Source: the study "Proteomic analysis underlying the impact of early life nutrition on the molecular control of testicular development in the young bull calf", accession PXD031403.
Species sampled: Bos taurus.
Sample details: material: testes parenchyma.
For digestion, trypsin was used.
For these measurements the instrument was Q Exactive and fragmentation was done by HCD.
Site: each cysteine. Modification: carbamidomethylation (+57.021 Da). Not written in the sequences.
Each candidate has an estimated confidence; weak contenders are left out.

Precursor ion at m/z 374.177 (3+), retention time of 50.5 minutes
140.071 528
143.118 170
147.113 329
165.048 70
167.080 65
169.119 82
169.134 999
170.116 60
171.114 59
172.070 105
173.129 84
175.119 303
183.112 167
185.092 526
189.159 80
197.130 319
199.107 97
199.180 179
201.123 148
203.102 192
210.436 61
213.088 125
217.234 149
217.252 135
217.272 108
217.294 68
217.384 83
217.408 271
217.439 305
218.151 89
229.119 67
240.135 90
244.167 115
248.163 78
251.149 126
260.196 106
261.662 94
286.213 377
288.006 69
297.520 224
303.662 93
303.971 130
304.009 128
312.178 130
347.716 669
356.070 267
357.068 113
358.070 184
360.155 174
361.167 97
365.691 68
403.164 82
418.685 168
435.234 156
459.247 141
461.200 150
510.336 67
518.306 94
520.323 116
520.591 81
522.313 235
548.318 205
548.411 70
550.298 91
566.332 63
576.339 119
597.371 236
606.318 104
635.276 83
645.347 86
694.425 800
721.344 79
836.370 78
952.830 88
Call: GNLDDFFHR (fairly high, 90%)
PTMs: none
Chemical formula: C50H69N15O15
Theoretical neutral mass: 1119.5098 Da
Matched intensity: 9%
Measured neutral mass: 1119.509 Da
Order taken from the database: G1-N2
What each peak is:
- y1, 175.119
- y2, 312.178
- y3, 459.247
- y4, 606.318
- y4++, 303.662
- y5, 721.344
- y6, 836.370
- y6++, 418.685
- b2, 172.070